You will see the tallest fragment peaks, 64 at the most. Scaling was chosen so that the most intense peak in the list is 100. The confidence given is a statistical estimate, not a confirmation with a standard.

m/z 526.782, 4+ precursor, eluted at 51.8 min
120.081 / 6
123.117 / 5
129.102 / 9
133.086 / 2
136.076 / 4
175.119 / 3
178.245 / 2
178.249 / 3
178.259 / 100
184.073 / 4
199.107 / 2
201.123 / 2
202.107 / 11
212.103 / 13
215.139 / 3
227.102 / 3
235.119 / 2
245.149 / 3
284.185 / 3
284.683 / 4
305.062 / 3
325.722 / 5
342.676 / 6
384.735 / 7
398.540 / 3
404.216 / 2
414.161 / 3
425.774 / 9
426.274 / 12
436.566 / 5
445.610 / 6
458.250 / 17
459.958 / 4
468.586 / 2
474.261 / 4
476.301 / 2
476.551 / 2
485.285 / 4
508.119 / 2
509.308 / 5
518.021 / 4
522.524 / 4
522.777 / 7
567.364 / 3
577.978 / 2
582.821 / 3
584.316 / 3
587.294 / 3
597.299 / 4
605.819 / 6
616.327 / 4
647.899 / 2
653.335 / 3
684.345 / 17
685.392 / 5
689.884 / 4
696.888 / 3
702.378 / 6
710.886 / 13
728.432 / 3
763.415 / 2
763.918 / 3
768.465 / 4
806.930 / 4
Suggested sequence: KEPHSFQSRLPLPEPWR 99%
Modified residues: none | Molecular formula: C97H146N28O25 | Calculated monoisotopic mass: 2103.1014 Da | Bonds covered: 10 of 16 | Protein match: MYG1 exonuclease (MYG1, Q9HB07) | Residues: 308-324 | Measured neutral mass: 2103.099 Da
Matched peaks:
120.081 / 6 [F immonium]
123.117 / 5 [?]
129.102 / 9 [?]
133.086 / 2 [?]
136.076 / 4 [?]
175.119 / 3 [y1]
178.245 / 2 [?]
178.249 / 3 [?]
178.259 / 100 [?]
184.073 / 4 [?]
199.107 / 2 [?]
201.123 / 2 [?]
202.107 / 11 [?]
212.103 / 13 [?]
215.139 / 3 [?]
227.102 / 3 [?]
235.119 / 2 [?]
245.149 / 3 [?]
284.185 / 3 [?]
284.683 / 4 [?]
305.062 / 3 [?]
325.722 / 5 [?]
342.676 / 6 [y5^2]
384.735 / 7 [?]
398.540 / 3 [?]
404.216 / 2 [b10^3]
414.161 / 3 [?]
425.774 / 9 [?]
426.274 / 12 [?]
436.566 / 5 [b11^3]
445.610 / 6 [?]
458.250 / 17 [y3]
459.958 / 4 [?]
468.586 / 2 [?]
474.261 / 4 [b12^3]
476.301 / 2 [?]
476.551 / 2 [?]
485.285 / 4 [int. QSRL]
508.119 / 2 [?]
509.308 / 5 [?]
518.021 / 4 [?]
522.524 / 4 [precursor-NH3^4]
522.777 / 7 [precursor-NH3^4 isotope]
567.364 / 3 [?]
577.978 / 2 [?]
582.821 / 3 [?]
584.316 / 3 [?]
587.294 / 3 [y4]
597.299 / 4 [?]
605.819 / 6 [b10^2]
616.327 / 4 [y15^3]
647.899 / 2 [?]
653.335 / 3 [?]
684.345 / 17 [y5]
685.392 / 5 [?]
689.884 / 4 [y11^2]
696.888 / 3 [?]
702.378 / 6 [b12-NH3^2]
710.886 / 13 [b12^2]
728.432 / 3 [?]
763.415 / 2 [y12^2]
763.918 / 3 [y12^2 isotope]
768.465 / 4 [?]
806.930 / 4 [y13^2]

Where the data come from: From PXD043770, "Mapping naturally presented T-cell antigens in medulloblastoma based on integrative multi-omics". The sample was prepared from Homo sapiens. Conditions of this sample: material: brain tumor tissue; clinical group: medulloblastoma; extract: HLA class II immunoprecipitation (Tü39 and L243). The spectra come from peptides that were not subjected to protease digestion. Mass spectrometer Orbitrap Fusion Lumos, fragmentation HCD.